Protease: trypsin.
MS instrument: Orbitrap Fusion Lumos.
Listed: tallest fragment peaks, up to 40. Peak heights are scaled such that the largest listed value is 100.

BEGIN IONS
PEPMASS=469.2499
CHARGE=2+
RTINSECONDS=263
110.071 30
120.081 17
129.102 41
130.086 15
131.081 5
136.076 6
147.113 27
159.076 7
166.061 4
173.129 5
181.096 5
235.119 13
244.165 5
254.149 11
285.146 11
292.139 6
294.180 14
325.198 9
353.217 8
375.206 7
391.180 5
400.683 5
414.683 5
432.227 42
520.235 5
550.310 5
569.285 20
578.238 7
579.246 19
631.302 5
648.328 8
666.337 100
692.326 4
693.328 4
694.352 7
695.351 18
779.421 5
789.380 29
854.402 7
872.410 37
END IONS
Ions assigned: y1 +K (147.113); y3 +PM (375.206); y4 +G (432.227); y5 +H (569.285); y5^2 (285.146); y6 +P (666.337); y7 +L (779.421); b2 +AS (159.076); y1-H2O (129.102); y1-NH3 (130.086); b3-H2O (254.149); a2 (131.081); a3 (244.165); int(PH) (235.119); int(PHG) (292.139); int(PHGPM) (520.235); H immonium (110.071)
Proposed sequence: ASLPHGPMK
Est. probability: 99%
Mods: none | Calculated monoisotopic mass: 936.4851 Da | Intensity explained: 60% | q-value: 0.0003 | Precursor neutral mass: 936.485 Da | Stretches of unproven order: A1-S2, P7-M8